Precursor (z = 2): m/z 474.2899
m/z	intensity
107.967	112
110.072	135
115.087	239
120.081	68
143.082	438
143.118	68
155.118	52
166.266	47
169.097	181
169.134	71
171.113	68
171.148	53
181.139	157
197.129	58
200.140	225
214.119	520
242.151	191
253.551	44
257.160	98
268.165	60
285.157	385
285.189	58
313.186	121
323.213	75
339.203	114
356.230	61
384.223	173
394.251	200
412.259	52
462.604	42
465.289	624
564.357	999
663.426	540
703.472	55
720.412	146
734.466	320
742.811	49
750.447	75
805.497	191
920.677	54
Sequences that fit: {"AAAAVVAAAAR[+6.0201]": "99%"}
Chemical formula: C34[13C]6H72N14O12
Theoretical neutral mass: 946.5655 Da
Mass error: -0.3 ppm
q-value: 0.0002
Explained peaks:
mz,ion
564.36,y6
465.29,y5
663.43,y7
214.12,b3
143.08,b2
285.16,b4
734.47,y8
115.09,a2
394.25,y4
242.15,int. AAV
805.50,y9
384.22,b5
181.14,y1
313.19,int. AAAV
257.16,a4
323.21,y3
143.12,int. AV-CO
171.11,int. AV
356.23,a5

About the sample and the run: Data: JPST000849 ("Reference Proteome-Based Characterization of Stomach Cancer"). The sample is from Homo sapiens. Recorded for this sample: strain: SNU-1; material: cells; health: stomach cancer; fraction: fraction 7. enzyme=trypsin. The instrument was Q Exactive, and the fragmentation method was HCD.